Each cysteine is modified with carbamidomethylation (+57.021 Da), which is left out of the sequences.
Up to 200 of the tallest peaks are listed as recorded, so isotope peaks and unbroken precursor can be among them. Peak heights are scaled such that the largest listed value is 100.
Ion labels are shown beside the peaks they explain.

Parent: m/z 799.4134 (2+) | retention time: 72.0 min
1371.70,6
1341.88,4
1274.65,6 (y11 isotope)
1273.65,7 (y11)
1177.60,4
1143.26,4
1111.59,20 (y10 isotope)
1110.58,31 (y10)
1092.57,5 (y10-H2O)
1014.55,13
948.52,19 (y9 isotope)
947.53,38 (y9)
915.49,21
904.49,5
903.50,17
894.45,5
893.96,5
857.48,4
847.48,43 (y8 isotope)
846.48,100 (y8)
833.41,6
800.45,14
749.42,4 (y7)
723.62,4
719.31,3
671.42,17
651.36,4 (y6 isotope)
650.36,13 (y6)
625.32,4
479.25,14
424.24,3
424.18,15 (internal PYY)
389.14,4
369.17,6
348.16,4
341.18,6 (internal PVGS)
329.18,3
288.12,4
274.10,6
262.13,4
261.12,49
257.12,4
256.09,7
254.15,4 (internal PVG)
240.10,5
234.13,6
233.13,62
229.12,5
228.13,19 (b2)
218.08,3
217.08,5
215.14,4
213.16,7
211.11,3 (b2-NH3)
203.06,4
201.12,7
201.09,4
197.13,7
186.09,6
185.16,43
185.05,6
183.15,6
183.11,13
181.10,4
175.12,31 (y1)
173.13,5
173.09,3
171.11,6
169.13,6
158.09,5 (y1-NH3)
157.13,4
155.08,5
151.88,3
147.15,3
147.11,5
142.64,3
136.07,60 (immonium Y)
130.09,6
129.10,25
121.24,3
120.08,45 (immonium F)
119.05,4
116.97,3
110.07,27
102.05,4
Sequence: INPYYTPVGSLAFR
Probability correct: 90%
Calculated mass: 1596.8300 Da
Error: -11.1 ppm
Share of listed intensity explained: 46%
Source protein: Uncharacterized protein (SCO2593, Q9L1I3)
Organism: Streptomyces coelicolor
Neutral mass: 1596.812 Da
Order not shown by the fragments: I1-N2, G9-F13

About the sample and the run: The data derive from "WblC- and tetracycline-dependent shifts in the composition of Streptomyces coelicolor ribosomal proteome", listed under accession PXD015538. Sample origin: Streptomyces coelicolor A3(2). Digestion enzyme: trypsin. The mass spectrometer used was Q Exactive, with HCD as the fragmentation method.